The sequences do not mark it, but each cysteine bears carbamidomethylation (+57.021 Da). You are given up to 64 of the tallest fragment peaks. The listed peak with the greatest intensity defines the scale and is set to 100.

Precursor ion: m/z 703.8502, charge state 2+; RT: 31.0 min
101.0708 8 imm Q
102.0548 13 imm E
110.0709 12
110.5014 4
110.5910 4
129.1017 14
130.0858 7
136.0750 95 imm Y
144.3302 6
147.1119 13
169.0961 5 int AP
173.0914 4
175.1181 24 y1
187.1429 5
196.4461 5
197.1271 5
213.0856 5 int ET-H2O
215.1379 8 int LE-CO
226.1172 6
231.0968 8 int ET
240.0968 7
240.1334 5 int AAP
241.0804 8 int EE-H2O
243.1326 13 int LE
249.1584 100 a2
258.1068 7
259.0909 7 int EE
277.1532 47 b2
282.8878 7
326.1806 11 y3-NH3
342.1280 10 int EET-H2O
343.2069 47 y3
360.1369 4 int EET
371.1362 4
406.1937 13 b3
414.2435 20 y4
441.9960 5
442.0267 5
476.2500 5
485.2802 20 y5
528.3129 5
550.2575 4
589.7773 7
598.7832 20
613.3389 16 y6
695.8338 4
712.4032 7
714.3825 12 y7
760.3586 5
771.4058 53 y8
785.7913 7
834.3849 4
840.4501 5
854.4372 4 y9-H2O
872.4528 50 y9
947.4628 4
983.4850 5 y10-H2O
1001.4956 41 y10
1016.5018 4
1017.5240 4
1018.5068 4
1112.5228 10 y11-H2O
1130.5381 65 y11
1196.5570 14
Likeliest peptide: YLEETGTQAAPAR
Est. probability: 0.99
Alternatives: nothing close
Mods: none | Elemental formula: C60H95N17O22 | Share of listed intensity explained: 76% | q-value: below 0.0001 | Precursor neutral mass: 1405.686 Da

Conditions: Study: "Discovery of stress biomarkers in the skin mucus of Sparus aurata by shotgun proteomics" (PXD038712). The sample derives from Sparus aurata. Sample conditions: material: skin mucus; treatment: hypoxia. Digestion was done with trypsin. Measurements were performed with Q Exactive as the instrument.